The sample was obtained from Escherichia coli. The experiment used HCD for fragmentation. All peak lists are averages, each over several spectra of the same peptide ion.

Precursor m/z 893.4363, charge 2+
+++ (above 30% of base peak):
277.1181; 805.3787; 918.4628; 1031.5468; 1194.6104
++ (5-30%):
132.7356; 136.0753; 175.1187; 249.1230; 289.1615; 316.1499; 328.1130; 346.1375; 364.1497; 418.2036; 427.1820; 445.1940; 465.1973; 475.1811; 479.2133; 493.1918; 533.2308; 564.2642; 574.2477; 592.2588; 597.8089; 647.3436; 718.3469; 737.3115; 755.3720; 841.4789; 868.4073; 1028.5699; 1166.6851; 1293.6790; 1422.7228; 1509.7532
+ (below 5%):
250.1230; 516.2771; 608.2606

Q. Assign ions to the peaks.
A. 1194.61 -> y10, 918.46 -> y8, 805.38 -> y7, 1031.55 -> y9, 277.12 -> b2, 418.20 -> y4, 249.12 -> a2, 493.19 -> b4, 1293.68 -> y11, 316.15 -> int(SEV), 475.18 -> b4-H2O, 1509.75 -> y13, 718.35 -> y6, 533.23 -> y5, 364.15 -> b3, 289.16 -> y3, 592.26 -> b5, 564.26 -> a5, 597.81 -> y10++, 346.14 -> b3-H2O, 647.34 -> y11++, 574.25 -> b5-H2O, 445.19 -> int(ESEV), 479.21 -> int(SEVY), 1422.72 -> y12, 175.12 -> y1, 465.20 -> a4, 737.31 -> b6-H2O, 868.41 -> b7, 136.08 -> imm(Y), 250.12 -> a2 isotope, 516.28 -> y9++

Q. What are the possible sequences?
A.
- FESEVYILSK(+57.02)DEGGR [high, 95%]

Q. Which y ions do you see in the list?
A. y1, y3, y4, y5, y6, y7, y8, y9, y10, y11, y12 and y13.

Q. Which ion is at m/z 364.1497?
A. That peak, m/z 364.1497, is b3: the first 3 residues (FES), charge 1+.

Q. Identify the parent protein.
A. Elongation factor Tu 2 (tufB, P0CE48), residues 305 to 319 (shared; other genes: 1).